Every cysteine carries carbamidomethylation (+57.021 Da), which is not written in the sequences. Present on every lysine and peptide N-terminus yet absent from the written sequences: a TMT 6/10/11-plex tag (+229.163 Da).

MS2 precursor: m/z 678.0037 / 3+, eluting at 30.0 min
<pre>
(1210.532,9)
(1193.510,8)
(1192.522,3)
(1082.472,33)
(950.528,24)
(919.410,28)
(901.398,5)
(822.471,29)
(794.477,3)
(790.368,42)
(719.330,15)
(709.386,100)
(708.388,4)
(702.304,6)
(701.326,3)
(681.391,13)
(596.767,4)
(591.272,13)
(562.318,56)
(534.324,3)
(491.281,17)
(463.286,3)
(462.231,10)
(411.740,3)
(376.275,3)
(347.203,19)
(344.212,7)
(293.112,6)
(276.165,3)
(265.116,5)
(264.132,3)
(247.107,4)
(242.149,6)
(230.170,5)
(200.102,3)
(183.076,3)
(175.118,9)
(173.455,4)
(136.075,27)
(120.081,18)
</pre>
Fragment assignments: imm(F) (120.081), imm(Y) (136.075), y1 (175.118), internal AQ (200.102), whole tag (230.170), internal IQ (242.149), internal YE-CO (265.116), y2 (276.165), internal YE (293.112), b1 (344.212), y3 (347.203), y4 (462.231), a2 (463.286), b2 (491.281), a3 (534.324), b3 (562.318), y5 (591.272), y10-H2O++ (596.767), a4 (681.391), y6-H2O (701.326), y6-NH3 (702.304), b4 (709.386), y6 (719.330), y7 (790.368), a5 (794.477), b5 (822.471), y8-H2O (901.398), y8 (919.410), b6 (950.528), y9 (1082.472), y10-H2O (1192.522), y10-NH3 (1193.510), y10 (1210.532)
Rank 1: NFAFIQYEAQEDATR - confident, 99%
Mass error: -0.4 ppm | Explained intensity: 96% | Bond coverage: 14 of 14 | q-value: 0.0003

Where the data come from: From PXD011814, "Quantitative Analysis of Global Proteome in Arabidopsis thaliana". The origin of the sample is Arabidopsis thaliana. Quantitative proteomics of Arabidopsis thaliana seedlings comparing the gr1 mutant with wild type. Samples were TMT 6-plex labelled, pooled and fractionated by high pH reverse-phase HPLC, so each run is one fraction of the mixed sample. Recorded for this sample: material: seedling. Proteins were digested with trypsin. The peptide ions were fragmented by HCD; the mass spectrometer was Q Exactive.